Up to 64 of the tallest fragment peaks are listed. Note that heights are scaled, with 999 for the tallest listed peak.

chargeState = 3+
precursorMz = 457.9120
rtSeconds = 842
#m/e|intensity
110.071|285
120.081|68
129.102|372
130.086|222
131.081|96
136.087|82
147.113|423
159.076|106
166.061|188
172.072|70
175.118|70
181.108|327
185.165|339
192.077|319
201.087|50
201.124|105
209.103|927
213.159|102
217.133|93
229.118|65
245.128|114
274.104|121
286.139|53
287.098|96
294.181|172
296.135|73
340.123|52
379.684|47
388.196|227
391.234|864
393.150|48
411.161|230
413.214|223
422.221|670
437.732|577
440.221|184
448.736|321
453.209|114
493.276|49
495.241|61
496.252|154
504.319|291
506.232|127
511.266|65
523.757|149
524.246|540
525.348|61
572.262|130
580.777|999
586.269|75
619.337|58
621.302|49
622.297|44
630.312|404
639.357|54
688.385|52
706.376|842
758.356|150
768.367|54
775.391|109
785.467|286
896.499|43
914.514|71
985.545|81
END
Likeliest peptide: TGDLAEPYHLKK - strong, 90%
PTMs: none; Calculated mass: 1370.7194 Da; Explained intensity: 16%; Protein's organism: Akkermansia muciniphila; Measured neutral mass: 1370.714 Da; Order not shown by the fragments: T1-G2, P7-Y8, H9-K11
Peaks accounted for: 147.113 y(1) | 129.102 y(1)-H2O | 785.467 y(6) | 110.071 imm(H) | 130.086 y(1)-NH3 | 274.104 b(3) | 159.076 b(2) | 131.081 a(2) | 985.545 y(8) | 914.514 y(7) | 525.348 y(4) | 493.276 y(8)++ | 896.499 y(7)-H2O

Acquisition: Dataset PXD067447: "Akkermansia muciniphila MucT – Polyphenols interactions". The biological material was derived from Akkermansia muciniphila ATCC BAA-835. Experimental condition: strain: MucT (ATCC BAA-835); material: cells; medium: basal medium; treatment: vehicle control; time: 12 h. Proteolysis was carried out with trypsin. The fragmentation method was HCD, and the measurements were made on Orbitrap Exploris 480.